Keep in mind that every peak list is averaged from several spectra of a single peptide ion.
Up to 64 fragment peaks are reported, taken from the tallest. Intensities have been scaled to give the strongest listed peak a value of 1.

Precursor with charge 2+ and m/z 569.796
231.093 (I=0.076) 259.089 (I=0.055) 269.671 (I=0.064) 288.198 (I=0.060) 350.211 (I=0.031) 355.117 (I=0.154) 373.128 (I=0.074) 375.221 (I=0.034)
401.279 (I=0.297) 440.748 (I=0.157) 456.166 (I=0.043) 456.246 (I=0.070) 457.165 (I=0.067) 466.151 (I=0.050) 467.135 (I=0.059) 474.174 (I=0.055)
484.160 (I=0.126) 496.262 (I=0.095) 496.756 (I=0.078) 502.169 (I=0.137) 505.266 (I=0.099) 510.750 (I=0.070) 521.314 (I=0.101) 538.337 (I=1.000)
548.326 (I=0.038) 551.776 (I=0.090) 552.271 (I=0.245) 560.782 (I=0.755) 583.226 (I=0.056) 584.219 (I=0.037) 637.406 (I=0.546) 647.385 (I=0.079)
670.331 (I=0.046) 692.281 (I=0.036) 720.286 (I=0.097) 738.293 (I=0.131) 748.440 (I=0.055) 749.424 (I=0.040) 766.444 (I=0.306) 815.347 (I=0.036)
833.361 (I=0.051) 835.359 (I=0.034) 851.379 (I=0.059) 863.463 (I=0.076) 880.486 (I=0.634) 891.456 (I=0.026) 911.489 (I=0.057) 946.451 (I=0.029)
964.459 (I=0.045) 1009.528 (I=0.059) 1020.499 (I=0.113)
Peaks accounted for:
- 288.198: y2 +IR
- 401.279: y3 +L
- 538.337: y4 +H
- 269.671: y4^2
- 637.406: y5 +V
- 766.444: y6 +E
- 880.486: y7 +N
- 440.748: y7^2
- 1009.528: y8 +E
- 505.266: y8^2
- 259.089: b2 +EE
- 373.128: b3 +N
- 502.169: b4 +E
- 738.293: b6 +VH
- 851.379: b7 +L
- 964.459: b8 +I
- 521.314: y4-NH3
- 748.440: y6-H2O
- 749.424: y6-NH3
- 863.463: y7-NH3
- 496.262: y8-H2O^2
- 496.756: y8-NH3^2
- 355.117: b3-H2O
- 484.160: b4-H2O
- 583.226: b5-H2O
- 584.219: b5-NH3
- 720.286: b6-H2O
- 833.361: b7-H2O
- 946.451: b8-H2O
- 231.093: a2
- 474.174: a4
- 560.782: parent-H2O^2
- 350.211: internal VHL
Match: EENEVHLIR [very high]
Calculated mass: 1137.5778 Da | Share of listed intensity explained: 83% | Bond coverage: 8 of 8 | Order not shown by the fragments: none

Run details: The sample is from Zea mays. Fragmented by CID.